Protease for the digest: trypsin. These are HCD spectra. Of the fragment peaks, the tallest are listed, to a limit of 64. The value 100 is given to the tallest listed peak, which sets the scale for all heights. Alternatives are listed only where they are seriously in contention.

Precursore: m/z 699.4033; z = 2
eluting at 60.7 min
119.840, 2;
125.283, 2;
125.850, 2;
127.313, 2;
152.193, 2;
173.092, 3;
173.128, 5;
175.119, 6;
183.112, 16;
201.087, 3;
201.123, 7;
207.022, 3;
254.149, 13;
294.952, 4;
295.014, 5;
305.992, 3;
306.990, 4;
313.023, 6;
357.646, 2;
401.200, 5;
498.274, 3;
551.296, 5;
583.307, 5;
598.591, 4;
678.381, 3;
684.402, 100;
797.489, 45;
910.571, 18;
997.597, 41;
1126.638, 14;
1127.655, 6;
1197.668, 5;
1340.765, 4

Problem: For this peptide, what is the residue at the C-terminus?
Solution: R (arginine).

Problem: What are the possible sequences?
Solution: VTAQ(deam)SIIPGILER
P(correct): 99%
Other contenders: none found

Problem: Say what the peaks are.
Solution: 684.402 -> y6; 797.489 -> y7; 997.597 -> y9; 910.571 -> y8; 183.112 -> b2-H2O; 1126.638 -> y10; 254.149 -> b3-H2O; 201.123 -> b2; 175.119 -> y1; 583.307 -> b6-H2O; 1197.668 -> y11; 173.128 -> a2; 401.200 -> b4; 173.092 -> int(TA); 201.087 -> int(AQ(deam))

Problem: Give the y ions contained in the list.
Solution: y1, y6, y7, y8, y9, y10 and y11.

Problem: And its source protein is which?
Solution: Clustered mitochondria protein homolog (CLUH, O75153), residues 482 to 494.

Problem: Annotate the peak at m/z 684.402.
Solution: The ion y6 accounts for m/z 684.402: the last 6 residues (PGILER), charge 1+.

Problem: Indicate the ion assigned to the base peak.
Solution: The peak at m/z 684.402 belongs to y6, i.e. the last 6 residues (PGILER), charge 1+.